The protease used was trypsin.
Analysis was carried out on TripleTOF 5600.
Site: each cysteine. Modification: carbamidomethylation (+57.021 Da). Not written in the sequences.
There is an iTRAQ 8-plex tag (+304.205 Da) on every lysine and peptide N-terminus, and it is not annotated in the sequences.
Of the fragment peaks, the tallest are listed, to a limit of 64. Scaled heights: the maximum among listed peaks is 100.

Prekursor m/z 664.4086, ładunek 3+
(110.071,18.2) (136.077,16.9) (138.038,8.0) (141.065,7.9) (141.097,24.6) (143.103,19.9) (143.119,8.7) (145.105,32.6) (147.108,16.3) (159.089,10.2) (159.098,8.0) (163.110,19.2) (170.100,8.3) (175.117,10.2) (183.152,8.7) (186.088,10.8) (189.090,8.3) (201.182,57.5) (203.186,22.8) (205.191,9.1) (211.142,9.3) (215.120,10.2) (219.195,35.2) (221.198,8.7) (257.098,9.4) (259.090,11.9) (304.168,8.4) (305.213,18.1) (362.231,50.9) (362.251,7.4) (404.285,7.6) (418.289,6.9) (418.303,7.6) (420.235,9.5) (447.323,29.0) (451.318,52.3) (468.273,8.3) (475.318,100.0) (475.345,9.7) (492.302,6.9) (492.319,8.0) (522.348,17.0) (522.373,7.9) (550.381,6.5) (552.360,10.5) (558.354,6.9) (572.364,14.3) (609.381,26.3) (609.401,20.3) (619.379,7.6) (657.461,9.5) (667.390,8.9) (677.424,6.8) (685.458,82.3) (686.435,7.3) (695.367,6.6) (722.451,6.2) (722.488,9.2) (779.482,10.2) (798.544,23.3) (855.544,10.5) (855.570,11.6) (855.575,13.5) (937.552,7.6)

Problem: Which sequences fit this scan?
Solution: GIPIIGAGAGTGISAK
Probability: 99%

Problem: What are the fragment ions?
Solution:
475.32 b2
685.46 b4
451.32 y1
362.23 b1
447.32 a2
609.38 y3
798.54 b5
305.21 tag ion
522.35 y2
572.36 b3
855.57 b6
779.48 y5
937.55 y7

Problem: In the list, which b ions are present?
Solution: b1, b2, b3, b4, b5 and b6.